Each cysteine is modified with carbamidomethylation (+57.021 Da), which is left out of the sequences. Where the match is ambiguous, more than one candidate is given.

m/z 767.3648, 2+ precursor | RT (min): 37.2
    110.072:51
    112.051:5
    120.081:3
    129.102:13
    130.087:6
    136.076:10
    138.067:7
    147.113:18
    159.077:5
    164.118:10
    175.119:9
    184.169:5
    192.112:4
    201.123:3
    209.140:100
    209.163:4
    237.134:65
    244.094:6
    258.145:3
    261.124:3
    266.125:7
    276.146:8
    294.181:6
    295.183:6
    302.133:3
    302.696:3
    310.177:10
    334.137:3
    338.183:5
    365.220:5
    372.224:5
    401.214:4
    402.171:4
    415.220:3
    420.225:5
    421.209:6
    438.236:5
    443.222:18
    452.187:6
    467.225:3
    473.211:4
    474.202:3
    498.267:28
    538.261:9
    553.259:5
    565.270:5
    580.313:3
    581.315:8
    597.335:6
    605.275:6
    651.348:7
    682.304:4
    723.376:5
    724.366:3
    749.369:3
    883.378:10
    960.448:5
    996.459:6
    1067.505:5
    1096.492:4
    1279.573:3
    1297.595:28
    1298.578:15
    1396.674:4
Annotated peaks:
| m/z | ion |
|---|---|
| 147.113 | y1 +K |
| 310.177 | y2 +Y |
| 438.236 | y3 +Q |
| 553.259 | y4 +D |
| 682.304 | y5 +E |
| 883.378 | y7 +SN |
| 996.459 | y8 +I |
| 1067.505 | y9 +A |
| 1297.595 | y11 +TE |
| 1396.674 | y12 +V |
| 237.134 | b2 +HV |
| 338.183 | b3 +T |
| 467.225 | b4 +E |
| 538.261 | b5 +A |
| 651.348 | b6 +I |
| 1096.492 | b10 |
| 129.102 | y1-H2O |
| 130.087 | y1-NH3 |
| 420.225 | y3-H2O |
| 421.209 | y3-NH3 |
| 1279.573 | y11-H2O |
| 209.140 | a2 |
| 201.123 | internal VT |
| 244.094 | internal NE |
| 302.133 | internal TEA |
| 415.220 | internal TEAI |
| 110.072 | H immonium |
| 136.076 | Y immonium |
Peptide candidates:
1) HVTEAISNEDQYK	0.99
Molecular formula: C65H100N18O25
Monoisotopic mass: 1532.7107 Da
Intensity explained: 64%
Bond coverage: 11 of 12
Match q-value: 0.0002
Observed mass: 1532.715 Da
Further peaks fit a co-eluting peptide: SATGEEM(+15.99)TDVPPER/2 at m/z 767.84, with b2 159.077, y1 175.119, y3 401.214, y4 498.267, y5 597.335, y8 960.448

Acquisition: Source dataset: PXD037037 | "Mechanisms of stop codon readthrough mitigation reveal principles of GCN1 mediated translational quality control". Species in the dataset: Caenorhabditis elegans and Homo sapiens. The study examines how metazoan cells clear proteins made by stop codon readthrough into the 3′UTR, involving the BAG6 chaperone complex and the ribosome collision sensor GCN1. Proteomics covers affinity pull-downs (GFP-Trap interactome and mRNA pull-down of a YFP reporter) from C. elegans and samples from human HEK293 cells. Protease for the digest: trypsin. For these measurements the instrument was Q Exactive HF and fragmentation was done by HCD.